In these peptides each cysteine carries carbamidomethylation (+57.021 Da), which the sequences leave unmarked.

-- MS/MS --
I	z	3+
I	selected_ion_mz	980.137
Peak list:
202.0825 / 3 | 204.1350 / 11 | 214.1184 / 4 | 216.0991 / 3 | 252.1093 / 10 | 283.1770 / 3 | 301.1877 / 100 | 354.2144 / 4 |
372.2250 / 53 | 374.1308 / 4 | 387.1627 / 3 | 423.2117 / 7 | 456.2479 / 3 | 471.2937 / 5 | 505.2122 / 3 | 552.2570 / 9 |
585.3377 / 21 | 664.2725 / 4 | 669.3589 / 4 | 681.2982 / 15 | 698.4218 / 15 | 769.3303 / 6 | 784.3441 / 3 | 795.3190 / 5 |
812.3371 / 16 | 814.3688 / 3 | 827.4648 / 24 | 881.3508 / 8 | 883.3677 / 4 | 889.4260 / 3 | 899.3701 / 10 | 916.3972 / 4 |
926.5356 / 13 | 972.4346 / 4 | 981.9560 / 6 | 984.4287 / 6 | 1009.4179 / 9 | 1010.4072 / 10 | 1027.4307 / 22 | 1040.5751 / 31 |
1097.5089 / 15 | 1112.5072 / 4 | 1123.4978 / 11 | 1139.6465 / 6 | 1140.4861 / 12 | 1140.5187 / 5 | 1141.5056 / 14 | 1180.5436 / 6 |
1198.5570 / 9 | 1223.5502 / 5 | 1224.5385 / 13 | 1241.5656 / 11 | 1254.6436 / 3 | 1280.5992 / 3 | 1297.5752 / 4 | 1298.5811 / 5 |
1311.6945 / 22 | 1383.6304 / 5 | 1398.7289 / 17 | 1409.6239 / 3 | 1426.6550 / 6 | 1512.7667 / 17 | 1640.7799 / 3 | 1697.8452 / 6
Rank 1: NHK(carb)EEMSQLTGQNSGDVNVEINVAPGK, high, 90%
Mods: carbamylation on K3; Molecular formula: C120H196N38O46S; Monoisotopic mass: 2937.3887 Da; Backbone bonds with an ion: 23 of 26; Protein: Keratin, type I cytoskeletal 9 (KRT9, P35527); Location: 291-317; Protein's organism: Homo sapiens; Measured neutral mass: 2937.389 Da
Assigned peaks: y2+ (204.1350); y3+ (301.1877); y4+ (372.2250); y5+ (471.2937); y6+ (585.3377); y7+ (698.4218); y8+ (827.4648); y9+ (926.5356); y10+ (1040.5751); y11+ (1139.6465); y13+ (1311.6945); y14+ (1398.7289); y15+ (1512.7667); y17+ (1697.8452); b2+ (252.1093); b3+ (423.2117); b4+ (552.2570); b5+ (681.2982); b6+ (812.3371); b7+ (899.3701); b8+ (1027.4307); b9+ (1140.5187); b10+ (1241.5656); b11+ (1298.5811); b12+ (1426.6550); b14++ (814.3688); y3-H2O+ (283.1770); y4-H2O+ (354.2144); b5-NH3+ (664.2725); b6-NH3+ (795.3190); b8-H2O+ (1009.4179); b8-NH3+ (1010.4072); b8-H2O++ (505.2122); b9-NH3+ (1123.4978); b10-H2O+ (1223.5502); b10-NH3+ (1224.5385); b12-NH3+ (1409.6239); a6+ (784.3441); int. NS (202.0825); int. VN (214.1184); int. SQ (216.0991); int. NSGD (374.1308); int. GQNS (387.1627); int. NVEI (456.2479)

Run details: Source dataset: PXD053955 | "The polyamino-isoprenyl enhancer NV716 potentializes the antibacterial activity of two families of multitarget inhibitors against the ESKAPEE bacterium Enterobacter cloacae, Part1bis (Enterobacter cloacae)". The origin of the sample is Enterobacter cloacae. Conditions of this sample: strain: ATCC 23355; material: cell lysate; extract: streptavidin enrichment of click-labelled proteins. The peptides come from proteins digested with trypsin. Instrument: Q Exactive Plus. The software merged each recognised isotope cluster into one peak at charge 1.